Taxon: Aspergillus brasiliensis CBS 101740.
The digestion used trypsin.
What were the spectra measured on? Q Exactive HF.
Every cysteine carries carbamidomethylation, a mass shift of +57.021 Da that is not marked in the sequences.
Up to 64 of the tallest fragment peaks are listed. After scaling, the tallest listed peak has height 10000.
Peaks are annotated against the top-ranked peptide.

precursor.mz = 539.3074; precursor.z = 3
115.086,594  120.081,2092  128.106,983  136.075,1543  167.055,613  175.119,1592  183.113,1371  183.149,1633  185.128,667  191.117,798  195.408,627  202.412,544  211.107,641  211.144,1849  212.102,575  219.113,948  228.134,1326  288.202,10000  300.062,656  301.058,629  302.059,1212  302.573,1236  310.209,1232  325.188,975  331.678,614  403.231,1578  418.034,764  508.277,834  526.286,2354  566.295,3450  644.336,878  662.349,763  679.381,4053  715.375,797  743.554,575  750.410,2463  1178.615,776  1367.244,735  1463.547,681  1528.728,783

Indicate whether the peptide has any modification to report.
No, none to report.

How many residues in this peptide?
A total of 14 residues.

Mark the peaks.
136.08 is imm. Y; 175.12 is y1; 183.15 is int(PL-CO); 185.13 is int(LA); 211.11 is b2-NH3; 211.14 is int(PL); 212.10 is int(NP); 228.13 is b2; 288.20 is y2; 325.19 is b3; 331.68 is y5-NH3++; 403.23 is y3; 526.29 is int(PLVTD); 566.30 is y4; 662.35 is y5-NH3; 679.38 is y5; 750.41 is y6

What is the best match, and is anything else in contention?
#1 LNPLVTDLALYDIR | high, 99%

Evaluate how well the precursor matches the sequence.
m/z (calc) = 539.3066; error = +1.4 ppm.

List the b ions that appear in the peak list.
b2 and b3.

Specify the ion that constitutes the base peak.
You are looking at y2 at m/z 288.202, which corresponds to the last 2 residues (IR), charge 1+.

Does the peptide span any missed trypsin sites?
No, none.